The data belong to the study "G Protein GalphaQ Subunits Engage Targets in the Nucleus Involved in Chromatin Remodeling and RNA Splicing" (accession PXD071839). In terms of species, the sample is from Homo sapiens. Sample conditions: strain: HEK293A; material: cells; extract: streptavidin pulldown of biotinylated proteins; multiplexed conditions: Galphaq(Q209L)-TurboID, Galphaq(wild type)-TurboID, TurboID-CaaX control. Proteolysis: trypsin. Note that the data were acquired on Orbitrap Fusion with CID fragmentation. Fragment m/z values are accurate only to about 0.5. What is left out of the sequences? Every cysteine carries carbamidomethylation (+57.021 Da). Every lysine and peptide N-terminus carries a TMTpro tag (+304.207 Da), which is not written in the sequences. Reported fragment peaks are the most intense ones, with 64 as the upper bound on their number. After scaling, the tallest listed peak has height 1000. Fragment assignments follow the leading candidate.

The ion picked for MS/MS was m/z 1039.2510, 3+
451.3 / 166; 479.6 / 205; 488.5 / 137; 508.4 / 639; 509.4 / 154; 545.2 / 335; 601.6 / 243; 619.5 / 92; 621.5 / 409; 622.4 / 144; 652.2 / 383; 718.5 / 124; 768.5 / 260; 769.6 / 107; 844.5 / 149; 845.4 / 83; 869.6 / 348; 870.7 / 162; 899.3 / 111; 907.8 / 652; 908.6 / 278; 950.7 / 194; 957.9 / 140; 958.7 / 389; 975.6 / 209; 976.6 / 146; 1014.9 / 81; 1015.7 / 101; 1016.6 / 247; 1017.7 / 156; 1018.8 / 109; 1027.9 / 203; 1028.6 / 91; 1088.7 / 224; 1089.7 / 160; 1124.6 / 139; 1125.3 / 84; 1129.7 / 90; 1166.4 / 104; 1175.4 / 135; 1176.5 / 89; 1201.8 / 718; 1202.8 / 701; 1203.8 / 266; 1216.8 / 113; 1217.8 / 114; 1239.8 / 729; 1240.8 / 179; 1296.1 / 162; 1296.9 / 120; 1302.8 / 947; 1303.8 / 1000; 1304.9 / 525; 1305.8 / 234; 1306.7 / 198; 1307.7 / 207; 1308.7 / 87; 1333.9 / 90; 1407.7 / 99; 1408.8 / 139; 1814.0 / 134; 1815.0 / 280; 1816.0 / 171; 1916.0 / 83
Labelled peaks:
451.3 y1
508.4 y2
621.5 y3
768.5 y4
869.6 y5
1016.6 y6
1129.7 y7
1216.8 y8
1814.0 y13
907.8 y13^2+
957.9 y14^2+
1014.9 y15^2+
619.5 b3
718.5 b4
975.6 b7
488.5 b7^2+
1088.7 b8
545.2 b8^2+
1201.8 b9
1302.8 b10
652.2 b10^2+
950.7 b15^2+
1124.6 b18^2+
844.5 b6-H2O
509.4 y2 isotope
622.4 y3 isotope
769.6 y4 isotope
845.4 b6-H2O isotope
870.7 y5 isotope
976.6 b7 isotope
1017.7 y6 isotope
1089.7 b8 isotope
Candidate sequences:
  VTNVGSLLLTPQENESLFTFLGK	firm
Modified residues: only the fixed ones | Monoisotopic mass: 3114.7462 Da | Explained intensity: 52% | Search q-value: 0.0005 | Stretches of unproven order: V1-N3, G5-L7, P11-E15